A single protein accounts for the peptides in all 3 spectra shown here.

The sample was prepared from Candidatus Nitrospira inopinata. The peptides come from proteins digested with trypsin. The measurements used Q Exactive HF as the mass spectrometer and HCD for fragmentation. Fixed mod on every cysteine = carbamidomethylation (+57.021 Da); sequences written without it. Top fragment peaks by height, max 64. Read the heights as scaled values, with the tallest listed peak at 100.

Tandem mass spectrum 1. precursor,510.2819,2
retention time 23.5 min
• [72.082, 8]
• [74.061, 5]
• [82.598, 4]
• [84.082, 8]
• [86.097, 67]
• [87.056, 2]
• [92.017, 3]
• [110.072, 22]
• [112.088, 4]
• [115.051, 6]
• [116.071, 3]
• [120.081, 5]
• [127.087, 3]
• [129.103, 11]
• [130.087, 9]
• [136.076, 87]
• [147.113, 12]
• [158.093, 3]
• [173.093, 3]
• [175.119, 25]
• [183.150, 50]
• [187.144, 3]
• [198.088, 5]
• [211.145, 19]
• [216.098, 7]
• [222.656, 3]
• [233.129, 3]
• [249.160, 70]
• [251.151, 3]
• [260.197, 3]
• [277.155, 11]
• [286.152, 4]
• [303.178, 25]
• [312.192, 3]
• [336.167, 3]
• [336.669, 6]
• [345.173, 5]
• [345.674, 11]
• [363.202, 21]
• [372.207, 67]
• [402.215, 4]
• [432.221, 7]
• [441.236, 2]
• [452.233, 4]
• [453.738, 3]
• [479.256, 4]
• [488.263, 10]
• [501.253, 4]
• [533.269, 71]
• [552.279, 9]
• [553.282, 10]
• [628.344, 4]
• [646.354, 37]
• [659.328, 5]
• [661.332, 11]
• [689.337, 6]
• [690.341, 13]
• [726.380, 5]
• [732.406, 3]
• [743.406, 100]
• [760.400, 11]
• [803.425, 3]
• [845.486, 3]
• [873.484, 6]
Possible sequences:
1. LYPLTEQR - very strong, 99%
Fragment ions: {"175.12": "y1", "303.18": "y2", "432.22": "y3", "533.27": "y4", "646.35": "y5", "743.41": "y6", "372.21": "y6^2", "453.74": "y7^2", "277.16": "b2", "158.09": "y1-NH3", "286.15": "y2-NH3", "628.34": "y5-H2O", "726.38": "y6-NH3", "363.20": "y6-H2O^2", "249.16": "a2", "183.15": "int PL-CO", "211.15": "int PL", "312.19": "int PLT", "441.24": "int PLTE", "74.06": "imm. T", "86.10": "imm. L/I", "112.09": "imm. R-NH3", "136.08": "imm. Y"}

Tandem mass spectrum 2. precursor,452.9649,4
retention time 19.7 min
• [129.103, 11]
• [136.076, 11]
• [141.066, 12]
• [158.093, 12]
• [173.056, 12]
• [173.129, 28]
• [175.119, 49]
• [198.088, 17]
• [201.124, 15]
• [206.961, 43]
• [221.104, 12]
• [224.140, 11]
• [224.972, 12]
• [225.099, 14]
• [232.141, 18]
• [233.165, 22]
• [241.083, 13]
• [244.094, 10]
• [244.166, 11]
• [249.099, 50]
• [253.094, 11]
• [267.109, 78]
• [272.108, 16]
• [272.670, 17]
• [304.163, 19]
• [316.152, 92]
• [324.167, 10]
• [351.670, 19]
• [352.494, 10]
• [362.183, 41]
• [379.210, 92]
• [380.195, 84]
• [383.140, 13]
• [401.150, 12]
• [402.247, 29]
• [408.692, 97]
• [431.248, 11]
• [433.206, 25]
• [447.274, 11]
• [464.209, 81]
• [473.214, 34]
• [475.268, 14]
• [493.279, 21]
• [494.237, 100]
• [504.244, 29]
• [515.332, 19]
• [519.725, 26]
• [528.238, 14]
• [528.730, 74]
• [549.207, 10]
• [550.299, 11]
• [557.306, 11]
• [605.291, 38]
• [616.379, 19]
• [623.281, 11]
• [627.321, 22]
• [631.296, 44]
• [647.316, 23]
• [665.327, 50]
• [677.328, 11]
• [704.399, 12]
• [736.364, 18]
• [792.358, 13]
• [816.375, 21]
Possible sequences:
1. EHLIGDAQEGGAHDFGR - very strong, 99%
Fragment ions: {"175.12": "y1", "232.14": "y2", "379.21": "y3", "494.24": "y4", "631.30": "y5", "316.15": "y5^2", "351.67": "y6^2", "816.38": "y8", "408.69": "y8^2", "473.21": "y9^2", "267.11": "b2", "380.20": "b3", "493.28": "b4", "550.30": "b5", "665.33": "b6", "736.36": "b7", "158.09": "y1-NH3", "464.21": "y9-H2O^2", "528.24": "y10-H2O^2", "528.73": "y10-NH3^2", "249.10": "b2-H2O", "362.18": "b3-H2O", "475.27": "b4-H2O", "647.32": "b6-H2O", "173.06": "int GD", "225.10": "int HD-CO", "244.09": "int GDA", "253.09": "int HD"}

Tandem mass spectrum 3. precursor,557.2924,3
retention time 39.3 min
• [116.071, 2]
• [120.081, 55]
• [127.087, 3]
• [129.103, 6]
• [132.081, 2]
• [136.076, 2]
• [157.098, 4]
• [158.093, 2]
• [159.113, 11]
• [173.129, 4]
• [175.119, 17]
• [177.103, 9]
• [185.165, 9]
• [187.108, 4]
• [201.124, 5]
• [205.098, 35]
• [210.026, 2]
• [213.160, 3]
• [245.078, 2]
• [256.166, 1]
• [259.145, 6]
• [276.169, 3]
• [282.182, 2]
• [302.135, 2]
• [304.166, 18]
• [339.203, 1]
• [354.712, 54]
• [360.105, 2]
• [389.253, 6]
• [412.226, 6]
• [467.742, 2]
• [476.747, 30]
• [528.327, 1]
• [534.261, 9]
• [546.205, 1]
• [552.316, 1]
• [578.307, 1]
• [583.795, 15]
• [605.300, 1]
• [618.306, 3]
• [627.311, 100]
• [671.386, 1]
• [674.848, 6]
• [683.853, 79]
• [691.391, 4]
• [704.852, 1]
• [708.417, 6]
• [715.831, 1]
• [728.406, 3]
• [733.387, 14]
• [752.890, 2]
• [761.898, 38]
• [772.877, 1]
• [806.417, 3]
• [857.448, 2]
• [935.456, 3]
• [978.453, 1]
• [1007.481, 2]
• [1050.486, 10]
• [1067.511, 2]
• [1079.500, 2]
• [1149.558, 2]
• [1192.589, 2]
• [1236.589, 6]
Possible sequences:
1. FGVISVDEDYRITR - very strong, 99%
Fragment ions: {"175.12": "y1", "276.17": "y2", "389.25": "y3", "708.42": "y5", "354.71": "y5^2", "412.23": "y6^2", "476.75": "y7^2", "1067.51": "y8", "534.26": "y8^2", "583.80": "y9^2", "627.31": "y10^2", "683.85": "y11^2", "733.39": "y12^2", "761.90": "y13^2", "205.10": "b2", "304.17": "b3", "158.09": "y1-NH3", "528.33": "y4-NH3", "691.39": "y5-NH3", "806.42": "y6-NH3", "935.46": "y7-NH3", "467.74": "y7-H2O^2", "1050.49": "y8-NH3", "1149.56": "y9-NH3", "1236.59": "y10-NH3", "618.31": "y10-H2O^2", "674.85": "y11-H2O^2", "752.89": "y13-H2O^2", "177.10": "a2", "129.10": "int GV-CO", "157.10": "int GV", "159.11": "int SV-CO", "173.13": "int IS-CO", "185.17": "int VI-CO", "187.11": "int SV", "201.12": "int IS", "213.16": "int VI", "245.08": "int DE", "302.14": "int SVD", "360.11": "int DED", "120.08": "imm. F", "136.08": "imm. Y"}

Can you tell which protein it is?
Glucose-1-phosphate adenylyltransferase (glgC, A0A0S4KXV4).

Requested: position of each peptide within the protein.
LYPLTEQR (18-25), FGVISVDEDYRITR (162-175), EHLIGDAQEGGAHDFGR (209-225).

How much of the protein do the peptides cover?
9%, that is 39 of 413 residues.